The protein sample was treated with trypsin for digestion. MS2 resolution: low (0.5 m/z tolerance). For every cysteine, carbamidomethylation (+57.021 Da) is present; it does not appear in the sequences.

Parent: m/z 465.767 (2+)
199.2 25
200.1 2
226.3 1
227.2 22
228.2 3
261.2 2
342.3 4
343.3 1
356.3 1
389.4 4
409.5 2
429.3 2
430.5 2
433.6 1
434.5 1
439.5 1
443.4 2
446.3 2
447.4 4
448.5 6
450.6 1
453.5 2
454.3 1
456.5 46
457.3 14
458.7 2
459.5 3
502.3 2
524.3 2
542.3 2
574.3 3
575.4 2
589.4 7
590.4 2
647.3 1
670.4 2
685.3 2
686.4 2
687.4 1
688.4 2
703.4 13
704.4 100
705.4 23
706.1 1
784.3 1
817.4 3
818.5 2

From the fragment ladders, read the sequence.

The precursor, m/z 465.767 with charge state 2+, has neutral mass 929.519 Da.

Here is the y series, read from the C-terminus and starting from water plus a proton (19.018):
y ion 389.4: +370.4 = an unassigned stretch
y ion 589.4: +200.0 = a gap that fits A + E, or L/I + S, or T + V (order open)
y ion 704.4: +115.0 = D
y ion 817.4: +113.0 = L/I
The last y ion falls 113.1 short of MH+, which corresponds to L/I

b-ion series, N-terminus onward, starting at 1.007 (a proton):
b2 227.2: +226.2 = a gap that fits E + P, or L/I + L/I (order open)
b3 342.3: +115.1 = D
b4 429.3: +87.0 = S
b5 542.3: +113.0 = L/I
b6 670.4: +128.1 = K/Q
From the end of the b ladder to the whole peptide (MH+, less water): 242.1 = a gap that fits E + L/I, or K/Q + N (order open)

Sequence with mass gaps: LLDSL(K/Q){242.1}. Each L may be isoleucine.

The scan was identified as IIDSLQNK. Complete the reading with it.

- NK: calculated 242.138, observed 242.1
The peptide's calculated mass is 929.518 Da.

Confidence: 99%
What each peak is: 199.2 a_2, 227.2 b_2, 342.3 b_3, 389.4 y_3, 429.3 b_4, 456.5 precursor-H2O++, 542.3 b_5, 589.4 y_5, 590.4 y_5 M+1, 670.4 b_6, 704.4 y_6, 705.4 y_6 M+1, 817.4 y_7, 818.5 y_7 M+1